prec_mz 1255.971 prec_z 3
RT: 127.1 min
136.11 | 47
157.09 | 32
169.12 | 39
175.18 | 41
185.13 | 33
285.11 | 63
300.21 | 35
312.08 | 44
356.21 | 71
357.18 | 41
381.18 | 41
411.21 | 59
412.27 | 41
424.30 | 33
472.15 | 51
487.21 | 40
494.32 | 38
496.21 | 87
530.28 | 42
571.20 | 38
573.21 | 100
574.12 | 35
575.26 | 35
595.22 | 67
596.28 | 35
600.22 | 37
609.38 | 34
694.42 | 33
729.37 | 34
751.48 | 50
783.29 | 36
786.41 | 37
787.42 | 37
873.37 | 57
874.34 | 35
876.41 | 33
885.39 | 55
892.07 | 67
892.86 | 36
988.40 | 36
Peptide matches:
1) GVQAMLDAVIDYLPSPVDVPAIN(deam)GILDDGKDTPAER | low
Observed mass: 3764.891 Da
Peak labels: 175.18 is y1; 472.15 is y4; 573.21 is y5; 873.37 is y8; 988.40 is y9; 157.09 is b2; 285.11 is b3; 356.21 is b4; 487.21 is b5; 600.22 is b6; 786.41 is b8; 885.39 is b9; 136.11 is immonium Y; 574.12 is y5 iso1; 874.34 is y8 iso1

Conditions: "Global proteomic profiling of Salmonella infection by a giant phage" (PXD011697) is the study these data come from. The analysed material came from Salmonella phage SPN3US. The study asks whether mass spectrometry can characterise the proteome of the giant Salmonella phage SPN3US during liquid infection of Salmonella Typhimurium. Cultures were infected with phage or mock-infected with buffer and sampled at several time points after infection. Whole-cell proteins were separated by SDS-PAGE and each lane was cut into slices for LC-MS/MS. Recorded for this sample: material: cells; medium: M9CA medium with glucose. The protease here was trypsin. Acquisition instrument: Orbitrap Fusion Lumos. Expect fragment mass errors of up to 0.5 m/z.